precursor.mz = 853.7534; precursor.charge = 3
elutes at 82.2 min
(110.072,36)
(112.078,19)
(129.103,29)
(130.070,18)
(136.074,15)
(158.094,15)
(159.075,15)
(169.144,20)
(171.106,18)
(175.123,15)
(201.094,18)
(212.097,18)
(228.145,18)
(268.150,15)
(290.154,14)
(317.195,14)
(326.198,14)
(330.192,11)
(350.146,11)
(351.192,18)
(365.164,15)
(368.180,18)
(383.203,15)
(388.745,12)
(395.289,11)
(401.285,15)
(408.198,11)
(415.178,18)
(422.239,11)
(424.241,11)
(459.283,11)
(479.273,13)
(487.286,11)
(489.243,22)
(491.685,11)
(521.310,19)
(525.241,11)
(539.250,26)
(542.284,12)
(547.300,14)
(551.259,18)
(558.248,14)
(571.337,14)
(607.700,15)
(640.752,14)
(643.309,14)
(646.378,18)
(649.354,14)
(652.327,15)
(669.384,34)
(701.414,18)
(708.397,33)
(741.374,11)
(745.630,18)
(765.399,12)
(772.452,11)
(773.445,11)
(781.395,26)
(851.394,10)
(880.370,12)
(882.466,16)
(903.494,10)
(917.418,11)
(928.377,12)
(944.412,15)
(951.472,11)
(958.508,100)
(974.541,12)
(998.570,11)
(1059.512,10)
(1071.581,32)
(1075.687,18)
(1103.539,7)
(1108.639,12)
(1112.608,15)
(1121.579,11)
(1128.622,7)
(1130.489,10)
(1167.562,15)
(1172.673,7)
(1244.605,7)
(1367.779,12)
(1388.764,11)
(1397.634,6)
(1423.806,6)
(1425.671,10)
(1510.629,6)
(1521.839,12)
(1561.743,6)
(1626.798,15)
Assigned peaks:
110.072,imm. H
136.074,imm. Y
158.094,y1-NH3+
368.180,b3+
401.285,y3+
408.198,internal VHNG
521.310,y4-NH3+
539.250,b5+
652.327,b6+
701.414,y5+
772.452,y6+
944.412,b8+
958.508,y8+
1071.581,y9+
1130.489,b10+
Top candidate: MVHNGIEYADMQVIGEAYHLLR
Reliability: 0.90
Chemical formula: C113H175N31O33S2 | Theoretical neutral mass: 2558.2410 Da | Mass error: -1.0 ppm | Explained intensity: 25% | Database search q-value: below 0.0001 | Protein: 6-phosphogluconate dehydrogenase, decarboxylating (Cgl1452, Q8NQI2) | Organism: Corynebacterium glutamicum | Order not fixed by the main ion series: M1-H3, N4-G5, E7-Y8, A9-D10, M11-V13, G15-E16, Y18-H19, L20-R22

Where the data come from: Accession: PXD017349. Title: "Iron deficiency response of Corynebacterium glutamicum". Sample species: Corynebacterium glutamicum ATCC 13032. The study examines how the soil bacterium Corynebacterium glutamicum adjusts its proteome to iron limitation during growth in glucose minimal medium. Wild-type cells were grown with regular (36 µM) or low (1 µM) iron in biological triplicates, with technical replicates, and harvested in late exponential phase. They were analysed by shotgun nanoLC-MS/MS and SWATH-MS quantification. Sample details: strain: ATCC 13032; genotype: wild type; material: cells; medium: glucose minimal medium; time: late exponential phase; treatment: regular iron; dose: 36 µM iron. Enzyme: trypsin. Instrument for these spectra: TripleTOF 6600.